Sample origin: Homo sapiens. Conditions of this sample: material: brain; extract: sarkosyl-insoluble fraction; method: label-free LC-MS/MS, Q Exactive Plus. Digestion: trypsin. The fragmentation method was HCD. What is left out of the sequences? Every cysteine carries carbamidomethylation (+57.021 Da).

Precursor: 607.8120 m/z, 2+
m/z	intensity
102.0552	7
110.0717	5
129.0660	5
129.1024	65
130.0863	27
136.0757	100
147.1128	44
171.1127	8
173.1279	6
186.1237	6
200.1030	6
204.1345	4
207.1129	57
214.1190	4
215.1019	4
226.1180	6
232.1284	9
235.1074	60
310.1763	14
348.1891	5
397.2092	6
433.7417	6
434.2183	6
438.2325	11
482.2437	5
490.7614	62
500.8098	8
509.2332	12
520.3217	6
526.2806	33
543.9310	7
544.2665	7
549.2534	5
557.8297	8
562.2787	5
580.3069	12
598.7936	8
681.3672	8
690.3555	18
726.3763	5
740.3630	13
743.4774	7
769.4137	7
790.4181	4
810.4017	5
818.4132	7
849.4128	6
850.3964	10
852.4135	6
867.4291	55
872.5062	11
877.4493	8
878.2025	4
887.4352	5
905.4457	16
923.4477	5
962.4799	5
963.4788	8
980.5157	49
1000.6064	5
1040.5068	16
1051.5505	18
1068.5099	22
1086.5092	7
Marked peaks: {"y1 +K": 147.11, "y2 +Y": 310.18, "y3 +S": 397.21, "y5 +RQ": 681.37, "y6 +E": 810.40, "y7 +G": 867.43, "y7++": 434.22, "y8 +L": 980.52, "y8++": 490.76, "y9 +A": 1051.55, "y9++": 526.28, "b2 +YA": 235.11, "b3 +L": 348.19, "b6 +GER": 690.36, "b7 +Q": 818.41, "b8 +S": 905.45, "b9 +Y": 1068.51, "y1-H2O": 129.10, "y1-NH3": 130.09, "y7-H2O": 849.41, "y7-NH3": 850.40, "y8-NH3++": 482.24, "b8-H2O": 887.44, "a2": 207.11, "a7": 790.42, "a8": 877.45, "int(LG)": 171.11, "imm(E)": 102.06, "imm(Y)": 136.08}
Potential peptides: {"YALGERQSYK": 0.99}
Modified residues: none
Molecular formula: C54H83N15O17
Calculated mass: 1213.6091 Da
Precursor mass error: +0.3 ppm
From protein: Leukotriene A-4 hydrolase (LTA4H, P09960)
Residues: 74-83